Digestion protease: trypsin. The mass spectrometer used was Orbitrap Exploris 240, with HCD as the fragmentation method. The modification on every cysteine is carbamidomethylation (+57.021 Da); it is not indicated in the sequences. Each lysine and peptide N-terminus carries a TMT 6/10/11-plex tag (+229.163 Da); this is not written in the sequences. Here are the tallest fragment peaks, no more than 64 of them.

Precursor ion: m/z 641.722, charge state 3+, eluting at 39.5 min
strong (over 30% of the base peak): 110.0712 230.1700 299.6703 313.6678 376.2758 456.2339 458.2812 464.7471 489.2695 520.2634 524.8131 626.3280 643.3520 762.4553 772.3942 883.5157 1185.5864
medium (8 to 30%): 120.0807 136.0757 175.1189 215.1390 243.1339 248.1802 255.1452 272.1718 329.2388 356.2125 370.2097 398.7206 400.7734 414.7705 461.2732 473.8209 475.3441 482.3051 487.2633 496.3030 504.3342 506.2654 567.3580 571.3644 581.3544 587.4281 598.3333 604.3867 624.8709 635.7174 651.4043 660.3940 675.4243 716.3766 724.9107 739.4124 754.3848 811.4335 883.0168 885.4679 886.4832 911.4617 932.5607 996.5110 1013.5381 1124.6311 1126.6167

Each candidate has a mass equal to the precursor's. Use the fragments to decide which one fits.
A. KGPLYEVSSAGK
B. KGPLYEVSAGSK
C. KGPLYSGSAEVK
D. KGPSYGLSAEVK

D: KGPSYGLSAEVK.

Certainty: secure, 99%
Marked peaks: 136.0757: immonium Y; 230.1700: intact tag; 376.2758: y1; 414.7705: b4++; 475.3441: y2; 496.3030: b5++; 524.8131: b6++; 581.3544: b7++; 587.4281: b1; 604.3867: y3; 624.8709: b8++; 635.7174: parent-H2O+++; 660.3940: b9++; 675.4243: y4; 724.9107: b10++; 762.4553: y5; 932.5607: y7